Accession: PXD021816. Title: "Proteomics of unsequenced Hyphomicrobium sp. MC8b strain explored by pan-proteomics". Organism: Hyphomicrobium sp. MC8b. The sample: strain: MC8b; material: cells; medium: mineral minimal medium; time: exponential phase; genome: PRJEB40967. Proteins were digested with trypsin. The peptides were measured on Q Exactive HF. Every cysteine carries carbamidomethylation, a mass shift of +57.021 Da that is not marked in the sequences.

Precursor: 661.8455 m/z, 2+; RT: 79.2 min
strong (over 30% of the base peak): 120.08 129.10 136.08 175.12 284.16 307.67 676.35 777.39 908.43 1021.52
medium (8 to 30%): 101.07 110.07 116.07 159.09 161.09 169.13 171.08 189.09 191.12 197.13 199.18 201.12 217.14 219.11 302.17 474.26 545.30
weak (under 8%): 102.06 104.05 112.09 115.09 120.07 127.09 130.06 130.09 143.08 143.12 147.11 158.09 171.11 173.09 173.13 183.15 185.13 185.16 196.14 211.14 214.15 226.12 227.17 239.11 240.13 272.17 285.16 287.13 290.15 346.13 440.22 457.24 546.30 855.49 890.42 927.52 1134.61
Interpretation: TSLLMTMAGLER, probability 99%
Modifications: none
Calculated monoisotopic mass: 1321.6734 Da
Precursor error: +2.3 ppm
Intensity explained: 60%
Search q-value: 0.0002
Protein: Putative ABC transport system ATP-binding protein (SAMN04488557_3266, A0A1I7NSI3)
Stretches of unproven order: T1-S2, G9-E11
Peaks accounted for: 908.43 y8 | 284.16 b3-H2O | 777.39 y7 | 175.12 y1 | 1021.52 y9 | 676.35 y6 | 545.30 y5 | 189.09 b2 | 302.17 b3 | 161.09 a2 | 171.08 b2-H2O | 199.18 int. LL-CO | 474.26 y4 | 201.12 int. SL | 112.09 imm. R-NH3 | 457.24 y4-NH3 | 890.42 y8-H2O | 227.17 int. LL | 104.05 imm. M | 171.11 int. GL | 1134.61 y10 | 158.09 y1-NH3 | 287.13 y2-NH3 | 173.13 int. SL-CO | 102.06 imm. E | 143.12 int. GL-CO | 546.30 b5